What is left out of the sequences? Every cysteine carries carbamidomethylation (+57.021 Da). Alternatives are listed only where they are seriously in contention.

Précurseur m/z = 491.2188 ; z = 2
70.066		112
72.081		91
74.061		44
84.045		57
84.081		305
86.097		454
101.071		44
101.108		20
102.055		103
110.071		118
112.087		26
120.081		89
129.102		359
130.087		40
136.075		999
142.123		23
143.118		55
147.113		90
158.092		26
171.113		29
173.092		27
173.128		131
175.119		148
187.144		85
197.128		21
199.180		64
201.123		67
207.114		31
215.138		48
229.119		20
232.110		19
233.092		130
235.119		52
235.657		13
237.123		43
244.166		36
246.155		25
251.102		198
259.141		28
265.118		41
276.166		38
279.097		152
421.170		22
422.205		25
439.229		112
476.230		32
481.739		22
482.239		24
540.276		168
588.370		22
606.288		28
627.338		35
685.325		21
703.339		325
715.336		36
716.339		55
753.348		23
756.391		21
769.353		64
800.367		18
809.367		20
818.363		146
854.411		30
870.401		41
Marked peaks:
175.119,y1 +R
276.166,y2 +T
439.229,y3 +Y
540.276,y4 +T
703.339,y5 +Y
818.363,y6 +D
279.097,b2 +YD
158.092,y1-NH3
259.141,y2-NH3
422.205,y3-NH3
685.325,y5-H2O
251.102,a2
237.123,int YT-CO
265.118,int YT
74.061,imm. T
112.087,imm. R-NH3
136.075,imm. Y
ID: YDYTYTR [high]
Molecular formula: C45H60N10O15
Share of listed intensity explained: 44%
Bonds covered: 6 of 6
Neutral mass: 980.423 Da
Stretches of unproven order: none

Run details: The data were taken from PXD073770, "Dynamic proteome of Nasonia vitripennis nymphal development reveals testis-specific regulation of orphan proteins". The sample was prepared from Nasonia vitripennis. Protease: trypsin. Instrument for these spectra: Q Exactive HF.